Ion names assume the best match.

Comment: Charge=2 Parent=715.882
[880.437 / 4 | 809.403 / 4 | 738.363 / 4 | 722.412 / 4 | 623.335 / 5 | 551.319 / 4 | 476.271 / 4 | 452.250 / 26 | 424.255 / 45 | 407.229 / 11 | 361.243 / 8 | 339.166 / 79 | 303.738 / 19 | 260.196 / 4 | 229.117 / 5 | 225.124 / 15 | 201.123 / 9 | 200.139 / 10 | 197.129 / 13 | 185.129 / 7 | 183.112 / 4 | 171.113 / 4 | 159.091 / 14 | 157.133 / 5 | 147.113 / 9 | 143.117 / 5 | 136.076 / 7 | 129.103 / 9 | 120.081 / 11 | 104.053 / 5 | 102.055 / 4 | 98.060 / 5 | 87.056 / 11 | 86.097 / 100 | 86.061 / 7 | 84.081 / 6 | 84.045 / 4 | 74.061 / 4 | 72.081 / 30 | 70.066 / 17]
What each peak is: 72.081: immonium V, 74.061: immonium T, 84.045: a1, 84.081: immonium K-NH3, 86.097: immonium L/I, 87.056: immonium N, 120.081: immonium F, 129.103: y1-H2O, 143.117: VA-CO internal, 147.113: y1, 171.113: VA internal, 197.129: a2, 225.124: b2, 260.196: y2, 339.166: b3, 361.243: y3, 424.255: a4, 452.250: b4, 476.271: y4, 551.319: b5, 623.335: y5, 738.363: y6, 809.403: y7, 880.437: y8
Peptide call: [-17.0265]-QLNIVAADFDTLK (confident, 99%)
Modifications: cyclisation to pyroglutamate on the N-terminus; Monoisotopic mass: 1429.7453 Da; Bond coverage: 11 of 12; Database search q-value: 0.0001; Observed mass: 1429.749 Da; Residues the ladder does not order: Q1-L2

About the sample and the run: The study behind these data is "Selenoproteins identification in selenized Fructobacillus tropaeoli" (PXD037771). Species: Fructobacillus tropaeoli. Experimental condition: strain: CRL 2034; material: cell-free extract; medium: MRSf; time: 24 h growth; extract: size-exclusion chromatography selenium peak fraction, trypsin digest. Protein digestion was performed with trypsin. Instrument = Q Exactive HF; fragmentation = HCD.